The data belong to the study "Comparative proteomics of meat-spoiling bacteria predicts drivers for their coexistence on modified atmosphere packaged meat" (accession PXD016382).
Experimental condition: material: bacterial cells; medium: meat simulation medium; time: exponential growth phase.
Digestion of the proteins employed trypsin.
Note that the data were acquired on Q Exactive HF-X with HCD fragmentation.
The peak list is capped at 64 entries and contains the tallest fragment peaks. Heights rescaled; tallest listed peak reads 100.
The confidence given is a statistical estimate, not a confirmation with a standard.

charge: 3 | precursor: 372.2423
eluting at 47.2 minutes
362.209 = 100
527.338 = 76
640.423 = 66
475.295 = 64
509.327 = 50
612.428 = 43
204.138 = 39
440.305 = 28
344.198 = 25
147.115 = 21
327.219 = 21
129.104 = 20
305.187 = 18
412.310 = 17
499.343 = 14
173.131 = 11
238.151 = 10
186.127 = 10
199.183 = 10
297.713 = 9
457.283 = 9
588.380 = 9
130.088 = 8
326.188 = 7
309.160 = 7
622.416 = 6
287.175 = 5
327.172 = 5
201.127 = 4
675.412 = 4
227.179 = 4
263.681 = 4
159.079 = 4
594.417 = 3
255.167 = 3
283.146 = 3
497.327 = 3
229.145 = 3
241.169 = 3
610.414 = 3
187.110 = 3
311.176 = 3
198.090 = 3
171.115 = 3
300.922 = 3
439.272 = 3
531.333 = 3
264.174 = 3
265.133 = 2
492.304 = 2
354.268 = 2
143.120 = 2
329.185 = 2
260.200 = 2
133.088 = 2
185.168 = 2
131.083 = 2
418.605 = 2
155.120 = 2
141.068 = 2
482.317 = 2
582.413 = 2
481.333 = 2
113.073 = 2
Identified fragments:
147.115 y1 +K
204.138 y2 +G
305.187 y3 +T
362.209 y4 +G
475.295 y5 +L
238.151 y5(2+)
588.380 y6 +L
675.412 y7 +S
327.219 b3 +RLG
440.305 b4 +L
527.338 b5 +S
264.174 b5(2+)
640.423 b6 +L
129.104 y1-18
130.088 y1-17
186.127 y2-18
187.110 y2-17
287.175 y3-18
344.198 y4-18
457.283 y5-18
229.145 y5-18(2+)
509.327 b5-18
255.167 b5-18(2+)
622.416 b6-18
412.310 a4
499.343 a5
612.428 a6
131.083 internal-GT-28
141.068 internal-GT-18
143.120 internal-LG-28
159.079 internal-GT
171.115 internal-LG
173.131 internal-LS-28
199.183 internal-LL-28
201.127 internal-LS
227.179 internal-LL
329.185 internal-LGTG
Candidates, best first:
- RLGLSLLGTGK (60%)
- RLGISLLGTGK (35%)
The sequence fits with Ile and with Leu.